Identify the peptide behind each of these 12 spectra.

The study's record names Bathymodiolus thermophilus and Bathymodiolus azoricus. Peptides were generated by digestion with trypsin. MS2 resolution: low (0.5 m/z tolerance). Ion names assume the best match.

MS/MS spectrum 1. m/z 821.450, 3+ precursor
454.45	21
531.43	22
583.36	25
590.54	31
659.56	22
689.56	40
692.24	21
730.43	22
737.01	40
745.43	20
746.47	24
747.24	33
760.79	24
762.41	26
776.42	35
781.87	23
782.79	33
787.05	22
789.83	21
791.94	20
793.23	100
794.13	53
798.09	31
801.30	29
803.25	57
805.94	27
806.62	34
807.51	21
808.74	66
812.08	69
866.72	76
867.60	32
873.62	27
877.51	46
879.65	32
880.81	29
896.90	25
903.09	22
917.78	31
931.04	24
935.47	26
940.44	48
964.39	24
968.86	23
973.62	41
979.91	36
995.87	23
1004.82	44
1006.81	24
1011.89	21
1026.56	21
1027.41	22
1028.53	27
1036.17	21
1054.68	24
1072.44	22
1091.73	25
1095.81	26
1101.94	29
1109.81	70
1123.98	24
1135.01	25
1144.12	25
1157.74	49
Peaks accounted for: b15²⁺ at 793.23, b17²⁺ at 940.44, y7 at 877.51, b18²⁺ at 1004.82, b9 at 973.62, b14²⁺ at 737.01, y5 at 583.36, y6 at 730.43, b10 at 1072.44, y4 at 454.45, y13²⁺ at 745.43
Match: TIAQVLDMTVETAVLFFEPIPK
Est. probability: 0.90
Explained intensity: 21%
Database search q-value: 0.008

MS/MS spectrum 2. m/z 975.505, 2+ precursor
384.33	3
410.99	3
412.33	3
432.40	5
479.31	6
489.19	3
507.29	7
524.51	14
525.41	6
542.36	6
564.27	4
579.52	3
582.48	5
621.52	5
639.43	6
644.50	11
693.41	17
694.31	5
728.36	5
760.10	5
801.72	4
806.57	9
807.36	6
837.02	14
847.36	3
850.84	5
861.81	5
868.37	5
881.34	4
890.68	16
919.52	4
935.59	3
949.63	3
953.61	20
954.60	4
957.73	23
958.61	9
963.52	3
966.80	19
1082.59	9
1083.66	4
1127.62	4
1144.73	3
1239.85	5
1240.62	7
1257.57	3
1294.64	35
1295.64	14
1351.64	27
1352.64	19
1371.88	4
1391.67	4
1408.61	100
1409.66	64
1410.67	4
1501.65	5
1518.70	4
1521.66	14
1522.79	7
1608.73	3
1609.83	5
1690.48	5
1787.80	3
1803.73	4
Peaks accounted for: y13 at 1408.61, y13 M+1 at 1409.66, y11 at 1294.64, y12 at 1351.64, y8 at 953.61, p-H2O²⁺ at 966.80, y12 M+1 at 1352.64, y6 at 693.41, y17²⁺ at 890.68, y11 M+1 at 1295.64, b6-H2O at 524.51, y14 at 1521.66, y7 at 806.57, y9 at 1082.59, b13-NH3 at 1240.62, y14 M+1 at 1522.79, b8-NH3 at 639.43, b6 at 542.36, b10 at 868.37, y4 at 432.40, b15-NH3 at 1501.65, y6 M+1 at 694.31, b18 at 1803.73, y9 M+1 at 1083.66, y8 M+1 at 954.60, b12-NH3 at 1127.62, y13-NH3 at 1391.67, b15 at 1518.70, b5-NH3 at 412.33, b13 at 1257.57, y15 at 1608.73, y5 at 579.52, y8-H2O at 935.59
Match: LGGNSIGGPDEFINFTAIK
Est. probability: 0.99
Explained intensity: 72%
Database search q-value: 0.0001

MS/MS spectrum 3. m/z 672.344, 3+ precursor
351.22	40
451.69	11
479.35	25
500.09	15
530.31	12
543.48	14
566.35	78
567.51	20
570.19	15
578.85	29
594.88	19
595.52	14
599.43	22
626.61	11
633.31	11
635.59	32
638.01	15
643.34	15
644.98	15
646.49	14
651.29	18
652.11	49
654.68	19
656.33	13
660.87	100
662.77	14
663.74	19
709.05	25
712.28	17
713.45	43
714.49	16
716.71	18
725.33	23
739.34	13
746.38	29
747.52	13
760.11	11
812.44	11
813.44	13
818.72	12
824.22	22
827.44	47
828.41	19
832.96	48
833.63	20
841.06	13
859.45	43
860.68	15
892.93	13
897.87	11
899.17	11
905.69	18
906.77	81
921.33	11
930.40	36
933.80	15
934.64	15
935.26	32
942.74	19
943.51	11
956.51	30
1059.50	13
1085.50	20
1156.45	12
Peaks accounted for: b15²⁺ at 906.77, y5 at 566.35, b11²⁺ at 652.11, b14²⁺ at 832.96, y7 at 827.44, y6 at 713.45, b7 at 859.45, y3 at 351.22, b8 at 930.40, b16²⁺ at 935.26, y11²⁺ at 635.59, y8 at 956.51, y10²⁺ at 578.85, b6 at 746.38, y12²⁺ at 709.05, y4 at 479.35, b12²⁺ at 725.33, b5 at 599.43, y5 M+1 at 567.51, y9 at 1085.50, y7 M+1 at 828.41, b10²⁺ at 594.88, y6 M+1 at 714.49, y9²⁺ at 543.48, b9 at 1059.50, b6 M+1 at 747.52, b9²⁺ at 530.31, y10 at 1156.45
Match: LKDLEFLAEENFSQFGK
Est. probability: 0.99
Explained intensity: 59%
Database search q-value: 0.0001

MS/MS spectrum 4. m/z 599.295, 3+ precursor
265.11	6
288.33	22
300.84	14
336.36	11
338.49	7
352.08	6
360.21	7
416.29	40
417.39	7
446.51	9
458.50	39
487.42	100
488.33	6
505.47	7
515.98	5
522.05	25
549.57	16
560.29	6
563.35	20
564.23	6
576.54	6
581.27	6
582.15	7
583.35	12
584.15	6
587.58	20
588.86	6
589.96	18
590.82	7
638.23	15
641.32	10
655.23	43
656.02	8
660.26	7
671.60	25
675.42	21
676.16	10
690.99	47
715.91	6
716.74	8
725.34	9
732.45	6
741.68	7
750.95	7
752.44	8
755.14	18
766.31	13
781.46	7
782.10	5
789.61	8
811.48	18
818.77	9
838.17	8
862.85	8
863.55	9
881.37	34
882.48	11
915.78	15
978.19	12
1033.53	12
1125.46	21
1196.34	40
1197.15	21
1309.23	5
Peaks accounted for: y4 at 487.42, b12²⁺ at 690.99, b11²⁺ at 655.23, y3 at 416.29, b10 at 1196.34, y8²⁺ at 458.50, b7 at 881.37, b4 at 522.05, y6 at 671.60, y2 at 288.33, b9 at 1125.46, b10 M+1 at 1197.15, b9²⁺ at 563.35, b14²⁺ at 811.48, b13²⁺ at 755.14, y11²⁺ at 638.23, y8 at 915.78, y5²⁺ at 300.84, b6 at 766.31, y5-NH3 at 583.35, b8 at 978.19, b7 M+1 at 882.48, y6²⁺ at 336.36, y7 at 818.77, y13²⁺ at 752.44, y3 M+1 at 417.39, a2 at 265.11, y4 M+1 at 488.33, y9²⁺ at 515.98
Match: YEDNPFDPFAIAQLR
Est. probability: 0.99
Explained intensity: 69%
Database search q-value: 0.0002

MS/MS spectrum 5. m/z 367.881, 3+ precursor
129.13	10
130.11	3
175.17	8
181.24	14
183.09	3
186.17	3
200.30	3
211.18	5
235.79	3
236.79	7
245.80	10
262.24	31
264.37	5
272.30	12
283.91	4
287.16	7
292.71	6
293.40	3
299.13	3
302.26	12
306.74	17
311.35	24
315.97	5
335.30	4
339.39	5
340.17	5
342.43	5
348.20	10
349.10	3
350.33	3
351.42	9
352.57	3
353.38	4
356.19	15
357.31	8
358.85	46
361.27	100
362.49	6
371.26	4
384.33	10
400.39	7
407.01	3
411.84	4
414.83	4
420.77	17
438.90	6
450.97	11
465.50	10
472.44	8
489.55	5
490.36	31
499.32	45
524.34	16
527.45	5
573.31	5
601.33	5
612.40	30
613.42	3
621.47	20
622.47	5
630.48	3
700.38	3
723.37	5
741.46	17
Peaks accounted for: y3 at 361.27, b5 at 499.32, y4 at 490.36, y2 at 262.24, b6 at 612.40, b7 at 741.46, b8²⁺ at 420.77, b6²⁺ at 306.74, y3²⁺ at 181.24, y5²⁺ at 302.26, y4²⁺ at 245.80, b4 at 384.33, y1 at 175.17, b7²⁺ at 371.26, b6 M+1 at 613.42, b2 at 200.30
Match: KAALDLEVSR
Est. probability: 0.99
Explained intensity: 50%
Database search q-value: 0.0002

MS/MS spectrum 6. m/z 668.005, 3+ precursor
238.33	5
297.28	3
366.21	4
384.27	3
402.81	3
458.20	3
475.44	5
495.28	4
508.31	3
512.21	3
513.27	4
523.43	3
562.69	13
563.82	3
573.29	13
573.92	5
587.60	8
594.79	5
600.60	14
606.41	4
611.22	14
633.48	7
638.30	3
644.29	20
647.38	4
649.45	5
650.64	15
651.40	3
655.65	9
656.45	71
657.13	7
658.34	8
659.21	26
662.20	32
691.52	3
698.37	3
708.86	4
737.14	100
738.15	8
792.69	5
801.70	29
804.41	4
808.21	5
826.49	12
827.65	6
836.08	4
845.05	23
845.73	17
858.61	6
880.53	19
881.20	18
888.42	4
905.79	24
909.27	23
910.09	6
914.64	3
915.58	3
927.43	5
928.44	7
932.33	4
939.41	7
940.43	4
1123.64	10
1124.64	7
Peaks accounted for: y13²⁺ at 737.14, b12²⁺ at 656.45, p-H2O³⁺ at 662.20, y14²⁺ at 801.70, b17-H2O²⁺ or b17-NH3²⁺ at 905.79, y15²⁺ at 845.05, y11²⁺ at 644.29, y16²⁺ at 880.53, y10²⁺ or y16³⁺ at 587.60, b9-H2O at 939.41, y4 at 475.44, y8 at 932.33, y7 at 804.41, b5-NH3 at 513.27, b5-H2O at 512.21, y9²⁺ at 523.43, b7-H2O at 698.37
Match: QNASEGELQIQLSEKGDR
Est. probability: 0.90
Explained intensity: 51%
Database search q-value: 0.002

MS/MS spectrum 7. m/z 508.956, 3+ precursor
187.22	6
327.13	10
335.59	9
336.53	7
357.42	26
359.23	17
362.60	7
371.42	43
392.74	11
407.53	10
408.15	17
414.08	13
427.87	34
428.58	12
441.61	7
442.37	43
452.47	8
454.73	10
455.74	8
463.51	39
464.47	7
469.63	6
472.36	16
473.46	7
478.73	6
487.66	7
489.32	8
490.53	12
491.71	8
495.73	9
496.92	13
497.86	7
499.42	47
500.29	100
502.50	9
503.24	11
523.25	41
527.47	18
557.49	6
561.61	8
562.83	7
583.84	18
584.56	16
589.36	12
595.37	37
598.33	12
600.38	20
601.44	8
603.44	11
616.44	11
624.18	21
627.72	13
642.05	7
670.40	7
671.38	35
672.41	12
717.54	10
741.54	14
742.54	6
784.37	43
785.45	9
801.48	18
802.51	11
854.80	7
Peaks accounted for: y7 at 784.37, b6²⁺ at 371.42, b8²⁺ at 463.51, y6 at 671.38, b7²⁺ at 427.87, y5 at 600.38, b9²⁺ at 527.47, b10²⁺ at 583.84, y3 at 359.23, y4 at 472.36, b6 at 741.54, y8²⁺ at 428.58, y6 M+1 at 672.41, p-H2O³⁺ at 503.24, y7²⁺ at 392.74, y7 M+1 at 785.45, y5 M+1 at 601.44, b5 at 670.40, b6 M+1 at 742.54
Match: KHYQLALAQLPDK
Est. probability: 0.99
Explained intensity: 36%
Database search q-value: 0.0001

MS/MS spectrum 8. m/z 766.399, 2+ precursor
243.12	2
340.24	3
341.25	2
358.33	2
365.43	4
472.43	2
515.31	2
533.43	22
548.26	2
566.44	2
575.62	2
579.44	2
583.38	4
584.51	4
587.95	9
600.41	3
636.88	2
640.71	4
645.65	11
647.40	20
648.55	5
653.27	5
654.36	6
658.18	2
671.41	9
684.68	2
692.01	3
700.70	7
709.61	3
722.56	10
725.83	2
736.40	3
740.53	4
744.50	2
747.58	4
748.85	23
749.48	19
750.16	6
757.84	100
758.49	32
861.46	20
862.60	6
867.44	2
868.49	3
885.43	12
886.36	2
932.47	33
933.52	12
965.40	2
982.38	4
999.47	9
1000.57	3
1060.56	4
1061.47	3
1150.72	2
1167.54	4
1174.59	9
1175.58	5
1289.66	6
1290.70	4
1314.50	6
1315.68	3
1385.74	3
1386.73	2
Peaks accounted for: p-H2O²⁺ at 757.84, y9 at 932.47, y5 at 533.43, y6 at 647.40, y8 at 861.46, b8 at 885.43, y9 M+1 at 933.52, y12²⁺ at 645.65, b9 at 999.47, b6 at 671.41, y11 at 1174.59, y11²⁺ at 587.95, b6-NH3 at 654.36, y12 at 1289.66, b12 at 1314.50, y8 M+1 at 862.60, b6-H2O at 653.27, y6 M+1 at 648.55, y11 M+1 at 1175.58, y12 M+1 at 1290.70, y10 at 1060.56, b9-NH3 at 982.38, b11 at 1167.54, b5 at 600.41, b8-NH3 at 868.49, b12 M+1 at 1315.68, b9 M+1 at 1000.57, b13 at 1385.74, b3-H2O at 340.24, y10 M+1 at 1061.47, b8-H2O at 867.44, b2 at 243.12, y5-H2O at 515.31, b8 M+1 at 886.36, b13 M+1 at 1386.73
Match: NQDNKATINPAFAK
Est. probability: 0.99
Explained intensity: 69%
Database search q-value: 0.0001

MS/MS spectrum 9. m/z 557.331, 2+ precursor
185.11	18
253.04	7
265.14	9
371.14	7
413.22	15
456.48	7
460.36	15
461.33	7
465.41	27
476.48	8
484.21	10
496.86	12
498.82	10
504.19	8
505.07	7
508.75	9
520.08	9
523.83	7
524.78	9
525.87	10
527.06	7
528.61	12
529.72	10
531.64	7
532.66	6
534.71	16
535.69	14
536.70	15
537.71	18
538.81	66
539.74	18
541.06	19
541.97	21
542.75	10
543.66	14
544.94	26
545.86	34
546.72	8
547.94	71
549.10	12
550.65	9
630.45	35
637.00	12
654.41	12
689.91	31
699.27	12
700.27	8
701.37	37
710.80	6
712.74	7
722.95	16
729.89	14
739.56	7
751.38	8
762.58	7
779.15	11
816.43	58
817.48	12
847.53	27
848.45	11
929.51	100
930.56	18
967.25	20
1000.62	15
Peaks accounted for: y9 at 929.51, p-H2O²⁺ at 547.94, y8 at 816.43, y7 at 701.37, y6 at 630.45, y9²⁺ at 465.41, b2 at 185.11, y9 M+1 at 930.56, b4 at 413.22, y4 at 460.36, y10 at 1000.62, y8 M+1 at 817.48, b7 at 654.41, b5 at 484.21
Match: IALDAGIEALK
Est. probability: 0.99
Explained intensity: 40%
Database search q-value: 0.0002

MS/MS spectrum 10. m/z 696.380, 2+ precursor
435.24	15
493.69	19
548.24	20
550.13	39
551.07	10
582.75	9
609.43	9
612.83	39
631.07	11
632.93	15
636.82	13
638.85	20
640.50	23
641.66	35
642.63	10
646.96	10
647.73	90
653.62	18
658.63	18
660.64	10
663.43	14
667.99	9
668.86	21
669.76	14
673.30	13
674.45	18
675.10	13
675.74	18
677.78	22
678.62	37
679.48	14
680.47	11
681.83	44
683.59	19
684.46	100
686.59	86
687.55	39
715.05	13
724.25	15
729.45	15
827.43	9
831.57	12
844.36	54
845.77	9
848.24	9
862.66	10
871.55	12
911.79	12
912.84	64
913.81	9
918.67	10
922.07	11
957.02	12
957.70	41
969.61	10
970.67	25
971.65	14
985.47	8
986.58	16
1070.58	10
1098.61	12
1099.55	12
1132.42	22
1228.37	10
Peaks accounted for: y8 at 844.36, y9 at 957.70, b11 at 1132.42, b5 at 548.24, b4 at 435.24, y7 at 729.45, b6 at 663.43, y10 at 1070.58, y11²⁺ at 609.43, b8 at 848.24
Match: SSFIIDANGNILK
Est. probability: 0.99
Explained intensity: 15%
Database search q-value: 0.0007

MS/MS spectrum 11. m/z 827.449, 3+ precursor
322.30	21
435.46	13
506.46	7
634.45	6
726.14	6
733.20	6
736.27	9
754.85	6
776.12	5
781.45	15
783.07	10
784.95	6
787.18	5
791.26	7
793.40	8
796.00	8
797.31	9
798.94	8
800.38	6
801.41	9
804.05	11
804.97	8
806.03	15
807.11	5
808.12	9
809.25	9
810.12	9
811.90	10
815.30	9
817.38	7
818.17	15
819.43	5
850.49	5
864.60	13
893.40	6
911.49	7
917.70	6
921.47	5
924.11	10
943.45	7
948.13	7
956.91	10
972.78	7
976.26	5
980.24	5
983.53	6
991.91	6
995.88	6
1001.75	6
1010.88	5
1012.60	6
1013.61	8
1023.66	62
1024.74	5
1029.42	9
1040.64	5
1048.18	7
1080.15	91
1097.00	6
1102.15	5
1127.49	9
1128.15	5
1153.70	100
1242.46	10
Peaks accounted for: b20²⁺ at 1153.70, b19²⁺ at 1080.15, y8 or b18²⁺ at 1023.66, y2 at 322.30, y6 at 781.45, y14²⁺ at 864.60, y3 at 435.46, y13²⁺ at 783.07, b16²⁺ at 924.11, y16²⁺ at 956.91, y19²⁺ at 1127.49, y17²⁺ at 1013.61, y4 at 506.46, b9-NH3 at 1012.60, y5 at 634.45, b15²⁺ at 850.49, y15²⁺ at 921.47
Match: LIDIIANYLNVSQEIM(+15.99)QALFR
Est. probability: 0.99
Explained intensity: 54%
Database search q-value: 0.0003

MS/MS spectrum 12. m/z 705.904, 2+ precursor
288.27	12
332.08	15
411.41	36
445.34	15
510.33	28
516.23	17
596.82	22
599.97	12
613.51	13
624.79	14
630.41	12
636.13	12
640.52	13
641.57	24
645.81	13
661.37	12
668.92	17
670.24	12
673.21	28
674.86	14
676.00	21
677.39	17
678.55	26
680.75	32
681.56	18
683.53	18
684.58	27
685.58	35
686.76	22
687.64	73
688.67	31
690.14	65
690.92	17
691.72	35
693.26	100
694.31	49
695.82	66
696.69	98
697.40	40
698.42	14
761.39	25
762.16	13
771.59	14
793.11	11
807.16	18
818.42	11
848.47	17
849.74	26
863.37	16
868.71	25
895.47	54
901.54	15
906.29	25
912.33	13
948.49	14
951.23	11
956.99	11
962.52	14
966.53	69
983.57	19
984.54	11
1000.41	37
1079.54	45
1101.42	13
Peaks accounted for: p-H2O²⁺ at 696.69, y9 at 966.53, y8 at 895.47, y10 at 1079.54, b10 at 1000.41, y3 at 411.41, y6 at 680.75, y4 at 510.33, y11²⁺ at 596.82, b10-NH3 at 983.57, y6 M+1 at 681.56, b5 at 516.23, b9 at 901.54, b4 at 445.34, b3 at 332.08, y9-H2O at 948.49, b6 at 630.41, b10-NH3 M+1 at 984.54
Match: FAIIANTGIVTYK
Est. probability: 0.99
Explained intensity: 33%
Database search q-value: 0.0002